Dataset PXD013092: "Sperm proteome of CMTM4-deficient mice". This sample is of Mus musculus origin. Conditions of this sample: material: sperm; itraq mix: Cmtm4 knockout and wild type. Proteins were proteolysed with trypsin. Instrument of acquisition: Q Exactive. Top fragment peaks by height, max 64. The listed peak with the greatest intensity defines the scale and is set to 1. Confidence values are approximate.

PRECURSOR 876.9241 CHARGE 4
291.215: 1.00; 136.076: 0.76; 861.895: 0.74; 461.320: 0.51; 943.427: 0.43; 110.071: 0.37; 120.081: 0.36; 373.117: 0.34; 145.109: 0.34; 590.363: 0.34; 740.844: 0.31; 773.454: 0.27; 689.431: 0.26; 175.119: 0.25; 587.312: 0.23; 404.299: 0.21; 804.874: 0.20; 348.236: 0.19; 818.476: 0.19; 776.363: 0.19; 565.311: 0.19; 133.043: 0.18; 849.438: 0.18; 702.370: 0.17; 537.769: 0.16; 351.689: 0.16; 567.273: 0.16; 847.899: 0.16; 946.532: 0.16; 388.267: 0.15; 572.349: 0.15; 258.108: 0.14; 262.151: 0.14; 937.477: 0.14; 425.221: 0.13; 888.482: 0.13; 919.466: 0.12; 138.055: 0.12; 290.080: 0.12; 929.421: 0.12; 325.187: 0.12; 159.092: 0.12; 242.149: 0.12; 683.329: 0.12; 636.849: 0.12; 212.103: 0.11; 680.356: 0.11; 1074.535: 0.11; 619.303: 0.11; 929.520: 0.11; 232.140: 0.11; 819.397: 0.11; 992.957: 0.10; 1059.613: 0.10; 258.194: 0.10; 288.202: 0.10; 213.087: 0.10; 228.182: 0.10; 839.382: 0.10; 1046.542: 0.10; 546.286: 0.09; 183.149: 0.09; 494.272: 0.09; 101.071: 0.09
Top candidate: (itraq4)-SSPSFSSLHYQDAGNYVC(cam)ETALQEVEGLK(itraq4)
Reliability: 99%
Next best: none
PTMs: an iTRAQ 4-plex tag on the N-terminus, carbamidomethylation on C18 and an iTRAQ 4-plex tag on K29
Elemental formula: C147[13C]6H234N38[15N]2O52S
Calculated mass: 3503.6758 Da
Intensity explained: 64%
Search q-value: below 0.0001
Taxon: Mus musculus
Precursor neutral mass: 3503.667 Da
Residues the ladder does not order: S2-L8, C18-A21
Peak identities: y1 at 291.215, immonium Y at 136.076, b15 2+ at 861.895, y3 at 461.320, b16 2+ at 943.427, immonium H at 110.071, immonium F at 120.081, intact tag at 145.109, y4 at 590.363, b12 2+ at 740.844, y5 at 689.431, y2 at 404.299, b14 2+ at 804.874, y6 at 818.476, b13 2+ at 776.363, immonium C(cam) at 133.043, b9 2+ at 537.769, y7 at 946.532, y4-H2O at 572.349, internal QE at 258.108, b8 at 937.477, b8-H2O at 919.466, internal C(cam)E at 290.080, internal LQ at 242.149, b11 2+ at 683.329, b9 at 1074.535, b10 2+ at 619.303, b1 at 232.140, b17 2+ at 992.957, y8 at 1059.613, a9 at 1046.542, immonium Q at 101.071